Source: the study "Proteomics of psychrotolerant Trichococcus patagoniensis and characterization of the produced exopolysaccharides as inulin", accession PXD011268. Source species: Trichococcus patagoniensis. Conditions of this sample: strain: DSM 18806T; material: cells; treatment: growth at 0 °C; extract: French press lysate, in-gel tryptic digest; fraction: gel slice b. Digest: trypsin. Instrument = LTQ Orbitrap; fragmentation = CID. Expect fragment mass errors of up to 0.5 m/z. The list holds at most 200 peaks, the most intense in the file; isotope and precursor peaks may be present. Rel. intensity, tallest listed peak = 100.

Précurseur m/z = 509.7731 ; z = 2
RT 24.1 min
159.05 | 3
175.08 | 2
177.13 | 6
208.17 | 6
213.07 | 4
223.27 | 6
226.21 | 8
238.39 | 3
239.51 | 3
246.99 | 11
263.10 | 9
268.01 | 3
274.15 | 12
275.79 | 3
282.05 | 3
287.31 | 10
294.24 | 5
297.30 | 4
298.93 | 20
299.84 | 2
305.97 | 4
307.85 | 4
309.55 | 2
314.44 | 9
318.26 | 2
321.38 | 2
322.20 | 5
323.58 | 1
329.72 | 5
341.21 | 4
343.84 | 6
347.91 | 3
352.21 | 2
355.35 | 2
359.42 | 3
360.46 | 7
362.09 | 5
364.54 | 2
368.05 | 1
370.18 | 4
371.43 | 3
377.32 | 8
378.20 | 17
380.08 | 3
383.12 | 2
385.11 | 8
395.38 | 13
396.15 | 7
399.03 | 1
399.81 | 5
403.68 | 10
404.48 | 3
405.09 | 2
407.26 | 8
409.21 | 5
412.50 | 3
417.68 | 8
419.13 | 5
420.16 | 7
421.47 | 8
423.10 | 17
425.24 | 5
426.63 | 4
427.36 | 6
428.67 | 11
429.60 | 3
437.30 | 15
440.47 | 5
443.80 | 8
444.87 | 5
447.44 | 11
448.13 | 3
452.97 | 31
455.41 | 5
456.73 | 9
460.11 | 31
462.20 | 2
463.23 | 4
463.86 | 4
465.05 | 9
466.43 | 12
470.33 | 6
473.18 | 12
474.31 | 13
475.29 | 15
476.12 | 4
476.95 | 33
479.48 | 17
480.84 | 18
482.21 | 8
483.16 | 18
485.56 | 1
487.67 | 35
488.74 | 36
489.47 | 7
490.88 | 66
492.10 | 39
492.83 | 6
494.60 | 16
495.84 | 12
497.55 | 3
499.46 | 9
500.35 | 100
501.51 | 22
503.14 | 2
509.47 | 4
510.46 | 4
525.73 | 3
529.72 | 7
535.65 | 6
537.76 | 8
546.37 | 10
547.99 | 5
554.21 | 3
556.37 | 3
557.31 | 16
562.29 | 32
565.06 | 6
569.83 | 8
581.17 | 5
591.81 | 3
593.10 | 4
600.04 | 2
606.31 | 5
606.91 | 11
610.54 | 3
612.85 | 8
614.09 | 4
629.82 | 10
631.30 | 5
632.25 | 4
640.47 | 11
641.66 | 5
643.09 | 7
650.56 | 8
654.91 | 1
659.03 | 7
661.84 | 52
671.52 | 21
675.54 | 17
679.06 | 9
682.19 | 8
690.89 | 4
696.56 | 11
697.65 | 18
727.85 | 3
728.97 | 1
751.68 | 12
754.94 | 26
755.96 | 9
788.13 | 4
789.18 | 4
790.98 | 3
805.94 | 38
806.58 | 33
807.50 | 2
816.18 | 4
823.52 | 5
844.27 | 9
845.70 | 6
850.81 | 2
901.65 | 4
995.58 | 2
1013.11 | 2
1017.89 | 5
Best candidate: VLMLSDNAR, near certain, 99%
Modified residues: none | Calculated monoisotopic mass: 1017.5277 Da | Mass error: +3.9 ppm | Explained intensity: 13% | Cleavages seen: 4 of 8 | Protein's organism: Trichococcus patagoniensis | Order not fixed by the main ion series: V1-L2, D6-R9
Assigned peaks: 475.29 y4+, 562.29 y5+, 675.54 y6+, 806.58 y7+, 500.35 parent-H2O++, 476.12 y4+ 13C, 807.50 y7+ 13C